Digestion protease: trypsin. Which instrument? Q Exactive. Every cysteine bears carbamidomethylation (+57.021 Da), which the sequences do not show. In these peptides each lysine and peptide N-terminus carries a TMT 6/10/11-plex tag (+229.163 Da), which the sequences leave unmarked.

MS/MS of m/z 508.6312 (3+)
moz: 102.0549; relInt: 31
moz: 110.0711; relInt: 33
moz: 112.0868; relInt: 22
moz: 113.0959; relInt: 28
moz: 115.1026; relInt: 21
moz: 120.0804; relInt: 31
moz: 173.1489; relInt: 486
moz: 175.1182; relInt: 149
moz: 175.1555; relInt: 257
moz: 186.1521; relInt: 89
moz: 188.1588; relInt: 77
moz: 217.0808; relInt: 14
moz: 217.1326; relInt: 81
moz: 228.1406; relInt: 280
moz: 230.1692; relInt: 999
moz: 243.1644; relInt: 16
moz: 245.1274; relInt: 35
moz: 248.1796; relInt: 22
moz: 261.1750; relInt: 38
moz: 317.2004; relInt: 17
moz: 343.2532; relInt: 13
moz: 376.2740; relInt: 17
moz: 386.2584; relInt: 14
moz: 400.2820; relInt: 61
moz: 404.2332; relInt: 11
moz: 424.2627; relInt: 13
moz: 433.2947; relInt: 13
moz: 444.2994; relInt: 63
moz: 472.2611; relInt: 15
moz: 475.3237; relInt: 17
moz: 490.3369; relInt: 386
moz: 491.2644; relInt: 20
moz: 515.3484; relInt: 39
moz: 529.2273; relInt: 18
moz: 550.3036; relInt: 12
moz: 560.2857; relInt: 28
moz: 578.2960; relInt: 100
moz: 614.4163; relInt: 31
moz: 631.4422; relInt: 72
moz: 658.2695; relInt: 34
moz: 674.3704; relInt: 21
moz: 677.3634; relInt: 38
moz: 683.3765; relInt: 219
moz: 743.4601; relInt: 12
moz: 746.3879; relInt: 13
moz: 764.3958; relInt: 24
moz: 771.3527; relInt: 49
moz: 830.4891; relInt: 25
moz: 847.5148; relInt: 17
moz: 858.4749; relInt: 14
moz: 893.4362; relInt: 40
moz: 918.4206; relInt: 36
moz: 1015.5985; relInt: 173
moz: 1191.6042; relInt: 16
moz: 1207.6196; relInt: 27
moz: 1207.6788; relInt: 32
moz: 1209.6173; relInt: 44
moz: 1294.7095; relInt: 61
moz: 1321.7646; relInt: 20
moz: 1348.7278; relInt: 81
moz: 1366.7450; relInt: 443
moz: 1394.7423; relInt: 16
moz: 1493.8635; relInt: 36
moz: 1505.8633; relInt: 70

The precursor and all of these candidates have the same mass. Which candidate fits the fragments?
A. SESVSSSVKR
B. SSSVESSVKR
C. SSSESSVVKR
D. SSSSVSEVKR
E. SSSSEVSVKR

The answer is D.

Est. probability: 99%
Marked peaks:
m/z 102.0549: imm E
m/z 112.0868: imm R-NH3
m/z 175.1182: y(1)
m/z 230.1692: intact tag
m/z 317.2004: b(1)
m/z 404.2332: b(2)
m/z 424.2627: y(5)(2+)
m/z 491.2644: b(3)
m/z 515.3484: y(2)-NH3
m/z 550.3036: a(4)
m/z 560.2857: b(4)-H2O
m/z 578.2960: b(4)
m/z 614.4163: y(3)-NH3
m/z 631.4422: y(3)
m/z 677.3634: b(5)
m/z 743.4601: y(4)-NH3
m/z 746.3879: b(6)-H2O
m/z 764.3958: b(6)
m/z 830.4891: y(5)-NH3
m/z 847.5148: y(5)
m/z 893.4362: b(7)
m/z 1015.5985: y(7)-H2O
m/z 1207.6788: y(9)